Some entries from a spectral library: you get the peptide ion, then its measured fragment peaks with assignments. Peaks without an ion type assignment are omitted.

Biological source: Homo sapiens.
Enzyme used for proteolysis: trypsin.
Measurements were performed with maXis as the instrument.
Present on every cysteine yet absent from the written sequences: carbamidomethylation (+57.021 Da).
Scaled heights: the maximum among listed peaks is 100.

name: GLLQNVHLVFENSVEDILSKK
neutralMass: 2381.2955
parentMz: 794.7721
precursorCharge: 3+
peakList:
- [362.246, 20, "y3"]
- [588.410, 22, "y5"]
- [703.432, 24, "y6"]
- [738.069, 20, "y19+++"]
- [789.088, 15, "precursor-NH3+++"]
- [832.485, 29, "y7"]
- [920.500, 34, "y16-NH3++"]
- [931.543, 17, "y8"]
- [954.502, 16, "b17++"]
- [986.028, 25, "y17++"]
- [1018.581, 25, "y9"]
- [1041.546, 27, "y18-NH3++"]
- [1132.621, 26, "y10"]
- [1250.693, 35, "b11"]
- [1408.747, 60, "y12"]
- [1434.764, 36, "b13-NH3"]
- [1451.751, 14, "b13"]
- [2099.116, 71, "y18"]
- [2194.190, 51, "y19-H2O"]
- [2212.173, 100, "y19"]
P(correct): 0.99

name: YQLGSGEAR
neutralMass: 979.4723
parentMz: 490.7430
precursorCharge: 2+
peakList:
- [246.153, 3, "y2"]
- [275.103, 6, "b2-NH3"]
- [292.131, 12, "b2"]
- [432.220, 4, "y4"]
- [519.249, 7, "y5"]
- [576.279, 53, "y6"]
- [671.350, 3, "y7-H2O"]
- [689.359, 100, "y7"]
- [800.391, 14, "y8-NH3"]
- [817.417, 6, "y8"]
P(correct): 0.99